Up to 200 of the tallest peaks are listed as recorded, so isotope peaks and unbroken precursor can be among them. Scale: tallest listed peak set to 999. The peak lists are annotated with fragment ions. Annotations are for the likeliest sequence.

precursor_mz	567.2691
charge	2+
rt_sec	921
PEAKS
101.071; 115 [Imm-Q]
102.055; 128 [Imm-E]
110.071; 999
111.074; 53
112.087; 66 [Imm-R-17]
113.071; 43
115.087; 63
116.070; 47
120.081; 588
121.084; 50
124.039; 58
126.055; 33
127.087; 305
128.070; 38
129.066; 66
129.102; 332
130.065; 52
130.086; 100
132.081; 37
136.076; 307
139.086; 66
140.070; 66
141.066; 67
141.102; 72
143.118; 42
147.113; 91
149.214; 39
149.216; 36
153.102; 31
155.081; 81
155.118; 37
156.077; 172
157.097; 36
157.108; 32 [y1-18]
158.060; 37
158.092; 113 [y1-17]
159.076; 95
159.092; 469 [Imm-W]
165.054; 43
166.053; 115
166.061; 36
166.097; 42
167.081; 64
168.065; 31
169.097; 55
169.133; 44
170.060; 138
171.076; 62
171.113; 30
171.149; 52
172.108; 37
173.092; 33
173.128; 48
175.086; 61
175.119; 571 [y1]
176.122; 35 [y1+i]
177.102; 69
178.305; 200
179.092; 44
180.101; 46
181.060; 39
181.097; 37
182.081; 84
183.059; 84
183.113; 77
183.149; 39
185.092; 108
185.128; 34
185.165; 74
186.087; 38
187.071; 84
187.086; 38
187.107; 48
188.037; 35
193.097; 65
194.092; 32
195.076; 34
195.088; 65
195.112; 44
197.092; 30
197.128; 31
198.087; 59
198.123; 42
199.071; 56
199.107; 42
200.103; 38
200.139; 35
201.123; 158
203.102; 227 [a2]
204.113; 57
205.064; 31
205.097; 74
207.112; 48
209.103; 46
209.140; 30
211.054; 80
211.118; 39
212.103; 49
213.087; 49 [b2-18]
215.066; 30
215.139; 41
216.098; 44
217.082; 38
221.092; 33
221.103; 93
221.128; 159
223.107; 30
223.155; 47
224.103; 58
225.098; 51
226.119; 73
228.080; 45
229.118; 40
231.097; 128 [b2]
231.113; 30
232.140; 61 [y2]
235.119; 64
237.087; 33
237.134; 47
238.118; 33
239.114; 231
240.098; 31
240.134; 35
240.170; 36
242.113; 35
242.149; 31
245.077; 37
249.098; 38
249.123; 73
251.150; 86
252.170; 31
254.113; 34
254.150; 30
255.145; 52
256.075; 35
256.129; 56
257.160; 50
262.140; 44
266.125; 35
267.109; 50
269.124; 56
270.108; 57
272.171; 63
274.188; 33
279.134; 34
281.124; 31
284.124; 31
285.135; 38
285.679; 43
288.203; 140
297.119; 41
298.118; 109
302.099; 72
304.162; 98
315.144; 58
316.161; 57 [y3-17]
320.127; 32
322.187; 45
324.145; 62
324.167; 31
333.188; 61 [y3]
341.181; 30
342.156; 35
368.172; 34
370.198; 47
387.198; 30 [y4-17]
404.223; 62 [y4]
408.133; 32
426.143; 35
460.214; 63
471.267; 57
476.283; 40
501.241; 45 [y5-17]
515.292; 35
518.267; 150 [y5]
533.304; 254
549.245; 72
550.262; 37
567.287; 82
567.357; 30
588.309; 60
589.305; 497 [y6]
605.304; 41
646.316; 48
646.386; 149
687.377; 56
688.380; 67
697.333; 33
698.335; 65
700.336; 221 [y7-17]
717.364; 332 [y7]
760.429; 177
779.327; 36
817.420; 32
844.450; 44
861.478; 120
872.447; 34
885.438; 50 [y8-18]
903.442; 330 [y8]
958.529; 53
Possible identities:
1. TEWQANATGR: 99%
PTMs: none | Monoisotopic mass: 1132.5261 Da | Protein: Proteasome subunit alpha type (O3P69_001052, A0AAW0USB6) | Measured neutral mass: 1132.524 Da | Order not shown by the fragments: T1-E2

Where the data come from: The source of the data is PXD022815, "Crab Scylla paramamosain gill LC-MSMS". The sample analysed here came from Scylla paramamosain. Proteins were digested with trypsin. Precursors were fragmented using HCD; instrument: Orbitrap Fusion Lumos.